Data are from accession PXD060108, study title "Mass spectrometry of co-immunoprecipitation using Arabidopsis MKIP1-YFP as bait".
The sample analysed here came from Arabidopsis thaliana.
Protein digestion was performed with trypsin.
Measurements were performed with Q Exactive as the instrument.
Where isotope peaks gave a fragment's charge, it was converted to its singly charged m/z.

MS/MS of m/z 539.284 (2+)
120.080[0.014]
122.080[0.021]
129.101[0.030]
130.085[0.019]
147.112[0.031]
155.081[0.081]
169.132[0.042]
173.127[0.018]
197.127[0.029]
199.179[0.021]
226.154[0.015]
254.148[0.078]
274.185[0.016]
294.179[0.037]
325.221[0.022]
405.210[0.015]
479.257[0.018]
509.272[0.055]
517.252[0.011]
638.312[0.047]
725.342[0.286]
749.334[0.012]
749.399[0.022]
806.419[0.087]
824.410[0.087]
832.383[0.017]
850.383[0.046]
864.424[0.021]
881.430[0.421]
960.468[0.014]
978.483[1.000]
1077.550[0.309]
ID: VPGVSESQFK (confidence 99%)
Elemental formula: C48H76N12O16
Theoretical neutral mass: 1076.5502 Da
Cleavages seen: 8 of 9
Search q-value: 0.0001
Observed mass: 1076.553 Da
Explained peaks: {"147.11": "y1", "294.18": "y2", "509.27": "y4", "638.31": "y5", "725.34": "y6", "824.41": "y7", "881.43": "y8", "978.48": "y9", "197.13": "b2", "254.15": "b3", "129.10": "y1-H2O", "130.09": "y1-NH3", "405.21": "y3-NH3", "960.47": "y9-H2O", "169.13": "a2", "226.15": "a3", "1077.55": "parent", "155.08": "int. PG", "120.08": "imm(F)"}